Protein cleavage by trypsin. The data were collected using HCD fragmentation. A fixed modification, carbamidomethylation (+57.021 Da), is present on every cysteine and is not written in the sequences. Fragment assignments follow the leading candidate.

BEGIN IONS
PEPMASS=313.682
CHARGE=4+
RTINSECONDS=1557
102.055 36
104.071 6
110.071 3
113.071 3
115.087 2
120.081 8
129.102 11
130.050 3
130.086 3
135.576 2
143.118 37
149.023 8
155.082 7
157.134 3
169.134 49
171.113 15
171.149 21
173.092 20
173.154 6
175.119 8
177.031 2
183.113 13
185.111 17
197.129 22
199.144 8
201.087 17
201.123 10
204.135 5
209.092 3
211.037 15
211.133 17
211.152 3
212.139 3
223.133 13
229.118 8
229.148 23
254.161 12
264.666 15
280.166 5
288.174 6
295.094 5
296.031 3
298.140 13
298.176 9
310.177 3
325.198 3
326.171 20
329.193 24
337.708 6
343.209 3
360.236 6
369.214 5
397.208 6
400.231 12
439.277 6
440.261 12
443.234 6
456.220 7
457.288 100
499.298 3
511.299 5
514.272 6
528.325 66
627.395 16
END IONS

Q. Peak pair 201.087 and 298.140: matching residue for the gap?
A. The residue mass of proline (P) is 97.053, which matches the gap of 97.053.

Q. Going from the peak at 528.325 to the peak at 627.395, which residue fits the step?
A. It works out to 99.070, which fits valine (V) (residue mass 99.068).

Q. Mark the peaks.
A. {"imm E": 102.055, "y1-18": 129.102, "y1-17": 130.086, "a2": 173.092, "b2": 201.087, "y2": 204.135, "y4^2": 229.148, "y5^2": 264.666, "b3": 298.140, "internal-APR": 325.198, "internal-EPV": 326.171, "y3-17": 343.209, "y3": 360.236, "a4": 369.214, "b4": 397.208, "y4-18": 439.277, "y4-17": 440.261, "y4": 457.288, "y5-17": 511.299, "y5": 528.325, "y6": 627.395}

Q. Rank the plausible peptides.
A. AEPVEVVAPRGK
Assignment confidence: secure

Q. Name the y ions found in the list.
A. y2, y3, y4, y5 and y6.

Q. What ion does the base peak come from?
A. That peak, m/z 457.288, is y4: the last 4 residues (PRGK), charge 1+.